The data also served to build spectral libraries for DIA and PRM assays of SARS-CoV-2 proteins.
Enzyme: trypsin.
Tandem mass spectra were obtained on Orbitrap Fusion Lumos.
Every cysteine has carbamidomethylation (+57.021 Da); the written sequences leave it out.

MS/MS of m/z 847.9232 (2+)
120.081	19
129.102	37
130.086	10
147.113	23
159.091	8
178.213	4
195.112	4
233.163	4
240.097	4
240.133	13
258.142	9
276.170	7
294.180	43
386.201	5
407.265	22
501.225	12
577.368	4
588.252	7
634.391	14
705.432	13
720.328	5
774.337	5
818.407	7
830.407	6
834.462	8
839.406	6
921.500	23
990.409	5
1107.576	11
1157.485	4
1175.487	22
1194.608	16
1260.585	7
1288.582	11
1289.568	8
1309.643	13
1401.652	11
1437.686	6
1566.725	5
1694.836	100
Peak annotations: 120.081: imm(F), 129.102: y1-18, 130.086: y1-17, 147.113: y1, 159.091: imm(W), 240.133: b2-18, 258.142: b2, 276.170: y2-18, 294.180: y2, 386.201: b3, 407.265: y3, 501.225: b4, 577.368: y5, 588.252: b5, 634.391: y6, 705.432: y7, 774.337: b6, 834.462: y8, 839.406: parent-17(2+), 921.500: y9, 990.409: b8, 1107.576: y10, 1157.485: b11-18, 1175.487: b11, 1194.608: y11, 1260.585: a12, 1288.582: b12, 1309.643: y12, 1401.652: b13, 1437.686: y13, 1566.725: y14, 1694.836: parent
Sequence: KEQDSWSEAGGILFK [almost certain]
Formula: C76H115N19O25 | Calculated monoisotopic mass: 1693.8312 Da | Matched intensity: 92% | Backbone bonds with an ion: 14 of 14